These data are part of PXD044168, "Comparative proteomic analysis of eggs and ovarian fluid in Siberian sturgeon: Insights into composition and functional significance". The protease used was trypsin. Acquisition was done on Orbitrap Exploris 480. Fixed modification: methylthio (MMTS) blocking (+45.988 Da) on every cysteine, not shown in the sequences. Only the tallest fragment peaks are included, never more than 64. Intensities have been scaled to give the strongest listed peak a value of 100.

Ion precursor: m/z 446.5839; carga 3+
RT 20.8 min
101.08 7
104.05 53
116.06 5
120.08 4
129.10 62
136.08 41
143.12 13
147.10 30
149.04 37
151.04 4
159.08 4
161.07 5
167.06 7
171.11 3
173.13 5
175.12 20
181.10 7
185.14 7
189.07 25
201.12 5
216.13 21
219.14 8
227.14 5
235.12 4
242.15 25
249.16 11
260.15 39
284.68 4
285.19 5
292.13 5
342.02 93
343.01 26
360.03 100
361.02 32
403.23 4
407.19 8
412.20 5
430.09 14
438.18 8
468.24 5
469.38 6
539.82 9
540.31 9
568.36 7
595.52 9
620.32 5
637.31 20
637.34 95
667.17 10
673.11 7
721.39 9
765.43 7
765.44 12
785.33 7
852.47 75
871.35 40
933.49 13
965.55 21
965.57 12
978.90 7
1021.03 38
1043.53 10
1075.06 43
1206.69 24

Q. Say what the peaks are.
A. {"imm. M": 104.05, "a2": 161.07, "y1": 175.12, "b2": 189.07, "y3": 403.23, "y9(2+)": 539.82, "y5": 637.34, "y6": 765.44, "y7": 852.47, "y8": 965.55, "y11": 1206.69}

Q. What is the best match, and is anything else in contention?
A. MGALISKPHLDR
Reliability: secure
Alternatives: nothing close